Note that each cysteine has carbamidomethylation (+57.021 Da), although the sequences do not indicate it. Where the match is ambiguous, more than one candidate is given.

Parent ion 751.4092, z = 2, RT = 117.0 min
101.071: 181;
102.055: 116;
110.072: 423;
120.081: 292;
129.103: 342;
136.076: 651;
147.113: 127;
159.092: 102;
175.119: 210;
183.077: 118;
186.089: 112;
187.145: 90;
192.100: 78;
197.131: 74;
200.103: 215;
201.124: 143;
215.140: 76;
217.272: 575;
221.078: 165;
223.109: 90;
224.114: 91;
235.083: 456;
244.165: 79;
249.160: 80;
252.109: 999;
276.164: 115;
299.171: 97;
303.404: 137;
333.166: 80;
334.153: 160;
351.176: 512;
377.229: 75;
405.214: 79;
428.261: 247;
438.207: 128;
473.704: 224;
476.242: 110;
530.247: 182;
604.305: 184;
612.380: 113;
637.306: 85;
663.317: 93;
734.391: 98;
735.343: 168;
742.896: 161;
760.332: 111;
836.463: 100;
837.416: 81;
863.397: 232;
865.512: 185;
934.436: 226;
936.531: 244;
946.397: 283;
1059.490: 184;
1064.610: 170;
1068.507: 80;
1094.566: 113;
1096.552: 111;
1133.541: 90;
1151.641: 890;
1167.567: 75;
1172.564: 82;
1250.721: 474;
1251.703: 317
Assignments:
101.071: Q immonium
110.072: H immonium
136.076: Y immonium
175.119: y1
187.145: internal-LT-CO
200.103: internal-QA
215.140: internal-LT
224.114: a2
235.083: b2-NH3
252.109: b2
333.166: b3-H2O
334.153: b3-NH3
351.176: b3
438.207: b4
637.306: b6
742.896: p-NH3++
865.512: y7
1064.610: y9
1151.641: y10
1250.721: y11
Candidate peptides:
* NHVSQAIYLLTSR - 0.90
PTMs: none
Chemical formula: C66H108N20O20
Theoretical neutral mass: 1500.8049 Da
Mass error: -0.7 ppm
Intensity explained: 48%
Cleavages seen: 5 of 12
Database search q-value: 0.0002
Order not shown by the fragments: N1-H2, Q5-A6, I7-S12
Further peaks fit a co-eluting peptide: HHQEEVGELLGQIQGSGAAQAQMQAETR/4 at m/z 751.62, with y2 276.164, y4 476.242, y5 604.305, y6 735.343, b6 760.332, y8 934.436, b8 946.397, b9 1059.490, y10 1133.541, b10 1172.564

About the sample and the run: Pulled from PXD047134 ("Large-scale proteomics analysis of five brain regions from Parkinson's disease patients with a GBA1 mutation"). Taxonomy: Homo sapiens. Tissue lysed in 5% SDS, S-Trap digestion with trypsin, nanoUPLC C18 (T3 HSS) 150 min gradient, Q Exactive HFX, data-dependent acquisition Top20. Recorded for this sample: material: brain tissue; clinical group: idiopathic Parkinson's disease. The proteins had been digested by trypsin. Peptide fragmentation: HCD.